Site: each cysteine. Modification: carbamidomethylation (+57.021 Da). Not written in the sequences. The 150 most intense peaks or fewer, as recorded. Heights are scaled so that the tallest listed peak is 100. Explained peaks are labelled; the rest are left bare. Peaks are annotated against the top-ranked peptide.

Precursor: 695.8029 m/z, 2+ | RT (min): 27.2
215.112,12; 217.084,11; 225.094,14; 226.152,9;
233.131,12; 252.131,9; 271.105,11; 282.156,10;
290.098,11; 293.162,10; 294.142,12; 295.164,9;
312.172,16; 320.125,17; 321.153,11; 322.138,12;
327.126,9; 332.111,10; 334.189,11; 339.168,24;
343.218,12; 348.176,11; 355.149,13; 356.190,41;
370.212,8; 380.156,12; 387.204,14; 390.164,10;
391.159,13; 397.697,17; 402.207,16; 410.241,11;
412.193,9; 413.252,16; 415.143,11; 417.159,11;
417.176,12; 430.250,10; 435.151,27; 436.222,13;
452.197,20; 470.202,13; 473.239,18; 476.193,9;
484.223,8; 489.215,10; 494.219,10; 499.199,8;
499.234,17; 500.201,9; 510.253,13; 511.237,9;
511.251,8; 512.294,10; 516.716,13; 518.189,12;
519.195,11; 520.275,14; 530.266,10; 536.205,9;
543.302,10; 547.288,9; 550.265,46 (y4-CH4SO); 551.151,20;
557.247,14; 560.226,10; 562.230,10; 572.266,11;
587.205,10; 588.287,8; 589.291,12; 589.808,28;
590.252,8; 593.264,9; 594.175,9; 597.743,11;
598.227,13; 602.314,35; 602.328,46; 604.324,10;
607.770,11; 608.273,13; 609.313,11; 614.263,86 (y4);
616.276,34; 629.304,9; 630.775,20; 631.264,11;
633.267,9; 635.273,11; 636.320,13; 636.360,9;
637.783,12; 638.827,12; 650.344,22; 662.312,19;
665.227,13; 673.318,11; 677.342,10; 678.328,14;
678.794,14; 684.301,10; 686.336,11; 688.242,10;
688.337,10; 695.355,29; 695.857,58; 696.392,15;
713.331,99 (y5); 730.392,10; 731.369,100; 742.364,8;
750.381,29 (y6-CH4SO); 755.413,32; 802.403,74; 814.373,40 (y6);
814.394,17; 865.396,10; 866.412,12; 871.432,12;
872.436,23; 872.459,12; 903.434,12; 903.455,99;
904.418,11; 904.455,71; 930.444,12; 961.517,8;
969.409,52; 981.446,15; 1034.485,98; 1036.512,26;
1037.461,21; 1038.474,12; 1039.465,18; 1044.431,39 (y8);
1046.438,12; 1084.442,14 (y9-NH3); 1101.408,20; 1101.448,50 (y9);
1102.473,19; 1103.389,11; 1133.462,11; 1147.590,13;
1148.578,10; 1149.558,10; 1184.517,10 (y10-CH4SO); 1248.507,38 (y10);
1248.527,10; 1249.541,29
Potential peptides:
#1 AAFGDDTVYM[Oxidation]ER (99%)
Modifications: oxidation on M10
Formula: C59H87N15O22S
Monoisotopic mass: 1389.5871 Da
Backbone bonds with an ion: 6 of 11
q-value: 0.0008
Protein: Biotin carboxylase (CCNA_01961, A0A0H3CAS3)
Protein positions: 190-201
Taxon: Caulobacter vibrioides

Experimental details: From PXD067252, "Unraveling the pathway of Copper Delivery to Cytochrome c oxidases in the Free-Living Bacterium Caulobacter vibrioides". Organism(s): Caulobacter vibrioides NA1000. Experimental condition: strain: NA1000; material: whole cells. The peptides come from proteins digested with trypsin. MS instrument: timsTOF Pro.